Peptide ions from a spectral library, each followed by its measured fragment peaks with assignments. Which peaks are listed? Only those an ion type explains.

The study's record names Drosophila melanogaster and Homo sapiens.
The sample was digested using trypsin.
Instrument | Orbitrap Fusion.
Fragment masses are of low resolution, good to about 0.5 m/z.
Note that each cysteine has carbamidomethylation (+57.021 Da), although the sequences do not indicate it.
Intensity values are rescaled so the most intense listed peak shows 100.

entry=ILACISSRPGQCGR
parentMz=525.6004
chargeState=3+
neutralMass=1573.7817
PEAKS
(175.12 5)[y1] (199.21 20)[a2] (227.20 11)[b2] (232.05 4)[y2] (298.14 2)[b3]
(458.27 3)[b4] (459.27 3)[y8²⁺] (502.74 15)[y9²⁺] (520.27 3)[y4] (559.35 14)[y10²⁺]
(592.29 4)[b11²⁺] (639.32 23)[y11²⁺] (674.85 100)[y12²⁺] (731.36 28)[y13²⁺]
Estimated confidence: 99%